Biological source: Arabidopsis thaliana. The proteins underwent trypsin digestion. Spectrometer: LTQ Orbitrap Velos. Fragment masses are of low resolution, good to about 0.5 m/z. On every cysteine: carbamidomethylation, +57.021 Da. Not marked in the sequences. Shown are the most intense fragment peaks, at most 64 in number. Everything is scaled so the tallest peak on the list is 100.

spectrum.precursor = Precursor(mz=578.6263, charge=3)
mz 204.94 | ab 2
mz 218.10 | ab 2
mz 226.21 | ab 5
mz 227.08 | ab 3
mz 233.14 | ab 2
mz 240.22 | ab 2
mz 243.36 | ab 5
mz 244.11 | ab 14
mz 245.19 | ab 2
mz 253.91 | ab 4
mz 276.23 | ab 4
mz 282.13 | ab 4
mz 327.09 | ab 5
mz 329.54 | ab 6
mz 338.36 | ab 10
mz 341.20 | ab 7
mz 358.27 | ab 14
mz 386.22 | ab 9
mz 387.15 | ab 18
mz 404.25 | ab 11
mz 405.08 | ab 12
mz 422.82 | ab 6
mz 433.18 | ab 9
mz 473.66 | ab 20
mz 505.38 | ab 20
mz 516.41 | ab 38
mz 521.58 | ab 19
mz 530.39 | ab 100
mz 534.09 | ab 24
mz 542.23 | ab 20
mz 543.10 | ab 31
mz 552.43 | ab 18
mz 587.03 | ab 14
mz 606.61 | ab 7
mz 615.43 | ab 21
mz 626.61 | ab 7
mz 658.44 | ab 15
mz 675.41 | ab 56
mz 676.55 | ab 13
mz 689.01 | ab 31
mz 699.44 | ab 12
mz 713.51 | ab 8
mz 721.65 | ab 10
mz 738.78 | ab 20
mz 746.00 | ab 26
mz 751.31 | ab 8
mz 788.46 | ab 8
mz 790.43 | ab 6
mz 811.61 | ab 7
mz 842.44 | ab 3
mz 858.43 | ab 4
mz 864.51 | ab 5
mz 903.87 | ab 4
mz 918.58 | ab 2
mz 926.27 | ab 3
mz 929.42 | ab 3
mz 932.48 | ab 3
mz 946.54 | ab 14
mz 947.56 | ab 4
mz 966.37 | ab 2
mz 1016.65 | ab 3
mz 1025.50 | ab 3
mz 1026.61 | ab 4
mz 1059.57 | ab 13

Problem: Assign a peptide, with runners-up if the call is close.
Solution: RISDADCQLLGFNPK (secure)

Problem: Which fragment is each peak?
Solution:
530.39  b9++
675.41  y6
689.01  b12++
746.00  b13++
615.43  b11++
505.38  y4
473.66  b8++
658.44  b6 or y6-NH3
358.27  y3
244.11  y2
587.03  b10++
946.54  b8
676.55  y6 iso1
1059.57  b9
338.36  y6++
788.46  y7
341.20  y3-NH3
226.21  y2-H2O
947.56  b8 iso1
929.42  b8-NH3

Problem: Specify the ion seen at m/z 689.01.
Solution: Peak at m/z 689.01, assigned b12++: the first 12 residues (RISDADCQLLGF), charge 2+.

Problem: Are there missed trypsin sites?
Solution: Uncut after R1; total 1.

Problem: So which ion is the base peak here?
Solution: The peak at m/z 530.39 is b9++: the first 9 residues (RISDADCQL), charge 2+.